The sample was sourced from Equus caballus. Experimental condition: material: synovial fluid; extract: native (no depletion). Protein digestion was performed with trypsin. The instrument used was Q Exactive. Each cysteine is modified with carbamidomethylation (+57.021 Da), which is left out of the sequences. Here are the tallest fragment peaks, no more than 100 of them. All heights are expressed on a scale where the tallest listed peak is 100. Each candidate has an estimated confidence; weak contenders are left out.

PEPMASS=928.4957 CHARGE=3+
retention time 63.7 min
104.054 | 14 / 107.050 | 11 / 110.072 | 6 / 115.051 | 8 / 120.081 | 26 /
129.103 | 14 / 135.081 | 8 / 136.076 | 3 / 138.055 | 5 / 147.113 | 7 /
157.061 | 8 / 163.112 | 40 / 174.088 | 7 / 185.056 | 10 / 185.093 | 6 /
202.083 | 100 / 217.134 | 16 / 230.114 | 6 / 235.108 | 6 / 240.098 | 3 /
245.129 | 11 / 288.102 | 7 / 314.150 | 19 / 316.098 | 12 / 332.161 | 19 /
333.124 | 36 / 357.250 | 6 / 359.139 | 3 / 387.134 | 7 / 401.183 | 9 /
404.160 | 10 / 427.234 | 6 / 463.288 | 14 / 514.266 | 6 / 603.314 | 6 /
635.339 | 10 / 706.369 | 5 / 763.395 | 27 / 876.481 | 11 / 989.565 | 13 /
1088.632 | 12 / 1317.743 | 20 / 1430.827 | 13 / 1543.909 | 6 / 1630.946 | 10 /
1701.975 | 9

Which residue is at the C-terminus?
K = lysine.

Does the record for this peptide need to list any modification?
No, there is none to report.

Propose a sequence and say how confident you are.
SNMAFSPFSIASLLTQVLLGAGDSTKK [0.99]

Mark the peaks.
202.083 b2 | 333.124 b3 | 763.395 y8 | 120.081 imm F | 1317.743 y13 | 332.161 FSP internal | 314.150 FSP-H2O internal | 217.134 PF-CO internal | 104.054 imm M | 129.103 y1-H2O | 463.288 y4 | 989.565 y10 | 1430.827 y14 | 316.098 b3-NH3 | 1088.632 y11 | 245.129 PF internal | 876.481 y9 | 404.160 b4 | 1630.946 y16 | 185.056 b2-NH3 | 635.339 y6 | 1701.975 y17 | 387.134 b4-NH3 | 174.088 a2 | 147.113 y1 | 603.314 PFSIAS internal | 235.108 FS internal | 185.093 SP internal | 1543.909 y15 | 230.114 TQ internal | 706.369 y7

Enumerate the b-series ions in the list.
b2, b3 and b4.

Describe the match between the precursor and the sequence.
From the calculated m/z, 928.4931, an error of +2.8 ppm follows.

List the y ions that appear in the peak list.
y1, y4, y6, y7, y8, y9, y10, y11, y13, y14, y15, y16 and y17.

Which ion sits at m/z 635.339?
m/z 635.339 is due to y6, that is, the last 6 residues (GDSTKK), charge 1+.